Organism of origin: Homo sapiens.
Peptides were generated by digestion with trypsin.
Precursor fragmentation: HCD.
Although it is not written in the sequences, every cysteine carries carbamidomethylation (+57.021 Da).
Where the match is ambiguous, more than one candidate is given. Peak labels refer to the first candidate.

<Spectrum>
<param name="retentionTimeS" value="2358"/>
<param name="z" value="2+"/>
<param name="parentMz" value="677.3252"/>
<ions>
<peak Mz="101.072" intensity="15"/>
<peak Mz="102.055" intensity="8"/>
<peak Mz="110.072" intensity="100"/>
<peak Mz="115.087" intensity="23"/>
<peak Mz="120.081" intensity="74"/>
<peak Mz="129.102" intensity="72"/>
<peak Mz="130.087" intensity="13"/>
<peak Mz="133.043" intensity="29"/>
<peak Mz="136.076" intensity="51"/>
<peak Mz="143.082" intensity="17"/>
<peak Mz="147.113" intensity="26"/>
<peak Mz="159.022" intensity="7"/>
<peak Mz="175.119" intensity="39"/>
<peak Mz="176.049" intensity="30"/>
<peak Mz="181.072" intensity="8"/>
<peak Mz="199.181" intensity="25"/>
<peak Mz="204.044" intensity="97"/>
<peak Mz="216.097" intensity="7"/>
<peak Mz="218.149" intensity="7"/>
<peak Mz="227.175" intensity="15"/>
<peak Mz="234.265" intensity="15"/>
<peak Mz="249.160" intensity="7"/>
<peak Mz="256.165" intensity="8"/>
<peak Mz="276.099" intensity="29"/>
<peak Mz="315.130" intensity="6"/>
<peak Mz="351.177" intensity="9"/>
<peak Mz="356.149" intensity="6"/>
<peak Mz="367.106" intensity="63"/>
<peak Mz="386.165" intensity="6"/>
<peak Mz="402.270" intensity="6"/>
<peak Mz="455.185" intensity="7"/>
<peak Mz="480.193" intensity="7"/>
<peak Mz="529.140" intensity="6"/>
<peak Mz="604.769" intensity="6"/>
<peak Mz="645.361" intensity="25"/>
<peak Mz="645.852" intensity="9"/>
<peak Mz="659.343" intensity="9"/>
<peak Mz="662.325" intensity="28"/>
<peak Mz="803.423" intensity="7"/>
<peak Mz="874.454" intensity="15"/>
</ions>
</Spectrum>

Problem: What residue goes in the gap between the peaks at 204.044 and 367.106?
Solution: A residue mass of 163.063, that of tyrosine (Y), matches the observed gap of 163.062.

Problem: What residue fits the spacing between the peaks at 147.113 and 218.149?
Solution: Difference 71.036, in line with alanine (A) (residue mass 71.037).

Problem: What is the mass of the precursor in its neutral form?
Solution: In daltons, 1352.636, from (m/z − 1.00728) × 2.

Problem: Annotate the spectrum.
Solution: 147.113: y(1) +K | 218.149: y(2) +A | 402.270: y(4) +AL | 645.361: y(7) +GAD | 803.423: y(9) +SA | 874.454: y(10) +A | 204.044: b(1) +(carb)-C | 367.106: b(2) +Y | 480.193: b(3) +I | 129.102: y(1)-H2O | 130.087: y(1)-NH3 | 176.049: a(1) | 216.097: internal-SAG | 256.165: internal-ALA | 315.130: internal-AGAD | 133.043: imm. C(cam) | 136.076: imm. Y

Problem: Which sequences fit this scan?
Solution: (carb)-CYIASAGADALAK
Estimated confidence: 99%

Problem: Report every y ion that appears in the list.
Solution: y1, y2, y4, y7, y9 and y10.

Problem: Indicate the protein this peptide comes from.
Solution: Striatin (STRN, O43815), residues 765 to 777.

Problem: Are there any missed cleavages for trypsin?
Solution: Missed cleavages: none.